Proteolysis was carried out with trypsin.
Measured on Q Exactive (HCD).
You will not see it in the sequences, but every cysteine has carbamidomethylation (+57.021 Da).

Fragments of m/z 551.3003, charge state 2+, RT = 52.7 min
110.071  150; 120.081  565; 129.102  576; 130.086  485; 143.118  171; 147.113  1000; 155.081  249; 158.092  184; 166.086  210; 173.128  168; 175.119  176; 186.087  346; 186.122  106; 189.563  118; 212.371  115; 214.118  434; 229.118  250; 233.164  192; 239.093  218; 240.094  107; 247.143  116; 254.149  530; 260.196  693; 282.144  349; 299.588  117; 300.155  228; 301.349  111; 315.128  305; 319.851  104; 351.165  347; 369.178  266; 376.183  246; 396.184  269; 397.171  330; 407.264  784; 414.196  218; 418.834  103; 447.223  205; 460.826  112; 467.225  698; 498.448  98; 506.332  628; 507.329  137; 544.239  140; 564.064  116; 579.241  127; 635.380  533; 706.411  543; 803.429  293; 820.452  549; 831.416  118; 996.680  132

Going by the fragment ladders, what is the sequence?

Precursor m/z = 551.3003, charge = 2+, neutral mass = 1100.586 Da.

y ladder as read from the C-terminus, with water plus a proton (19.018) as the base:
y1 147.113: +128.095 = K
y2 260.196: +113.083 = L/I
y3 407.264: +147.068 = F
y4 506.332: +99.068 = V
y5 635.380: +129.048 = E
y6 706.411: +71.031 = A
y7 820.452: +114.041 = N
From: last y ion; to: whole peptide (MH+); difference: 281.14 = an unassigned stretch

Starting from a proton (1.007), the b series reads from the N-terminus:
b 282.144: +281.137 = an unassigned stretch
b 396.184: +114.040 = N
b 467.225: +71.041 = A

The steps fix [281.137 Da]NAEVFLK, where a mass stands for residues that they leave open. Leu and Ile weigh the same, so both are written L.

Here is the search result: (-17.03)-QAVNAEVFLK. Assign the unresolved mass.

The gap of 281.137 is (-17.03)-QAV, calculated 281.138.
The whole peptide comes to 1100.587 Da, against 1100.586 measured.

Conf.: 99%
Marked peaks: immonium F = 120.081, y(1)-H2O = 129.102, y(1)-NH3 = 130.086, y(1) = 147.113, a(2) = 155.081, int(NA-CO) = 158.092, int(NA) = 186.087, int(VN-CO) = 186.122, int(VN) = 214.118, int(EV) = 229.118, int(VF) = 247.143, a(3) = 254.149, y(2) = 260.196, b(3) = 282.144, int(AEV) = 300.155, int(NAE) = 315.128, int(EVF) = 376.183, b(4) = 396.184, y(3) = 407.264, int(VNAE) = 414.196, int(AEVF) = 447.223, b(5) = 467.225, y(4) = 506.332, b(6)-NH3 = 579.241, y(5) = 635.380, y(6) = 706.411, y(7)-NH3 = 803.429, y(7) = 820.452